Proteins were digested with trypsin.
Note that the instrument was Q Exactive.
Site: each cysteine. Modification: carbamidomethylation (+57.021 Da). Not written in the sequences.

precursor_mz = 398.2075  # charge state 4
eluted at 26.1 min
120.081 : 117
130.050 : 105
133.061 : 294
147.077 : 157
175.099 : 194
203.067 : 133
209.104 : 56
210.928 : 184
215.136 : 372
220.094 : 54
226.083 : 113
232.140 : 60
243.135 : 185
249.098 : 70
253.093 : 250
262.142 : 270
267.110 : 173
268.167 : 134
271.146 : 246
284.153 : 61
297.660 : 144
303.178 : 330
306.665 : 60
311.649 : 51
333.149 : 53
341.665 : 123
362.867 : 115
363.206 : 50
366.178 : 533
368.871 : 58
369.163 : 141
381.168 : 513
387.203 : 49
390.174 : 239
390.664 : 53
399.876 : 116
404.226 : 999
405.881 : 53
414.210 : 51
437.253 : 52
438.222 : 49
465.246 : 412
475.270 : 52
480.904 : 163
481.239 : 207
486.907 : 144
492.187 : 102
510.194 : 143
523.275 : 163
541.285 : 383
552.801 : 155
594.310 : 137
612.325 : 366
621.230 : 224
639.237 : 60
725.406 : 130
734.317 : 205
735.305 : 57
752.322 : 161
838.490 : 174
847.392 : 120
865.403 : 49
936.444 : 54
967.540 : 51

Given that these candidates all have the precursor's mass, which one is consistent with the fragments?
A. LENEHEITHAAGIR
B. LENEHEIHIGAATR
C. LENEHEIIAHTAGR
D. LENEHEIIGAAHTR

Pick C, LENEHEIIAHTAGR.

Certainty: very strong
Assignments:
- 209.10: internal AH
- 215.14: a2
- 232.14: y2
- 243.14: b2
- 249.10: internal EH-H2O
- 262.14: y5-H2O^2+
- 267.11: internal EH
- 271.15: y5^2+
- 297.66: y6-H2O^2+
- 303.18: y3
- 306.67: y6^2+
- 363.21: y7^2+
- 368.87: y10^3+
- 387.20: y4-NH3
- 404.23: y4
- 475.27: y9-H2O^2+
- 481.24: b8-NH3^2+
- 510.19: internal ENEH
- 523.28: y5-H2O
- 541.29: y5
- 552.80: y10^2+
- 594.31: y6-H2O
- 612.33: y6
- 725.41: y7
- 734.32: b6-H2O
- 735.31: b6-NH3
- 752.32: b6
- 838.49: y8
- 847.39: b7-H2O
- 865.40: b7
- 967.54: y9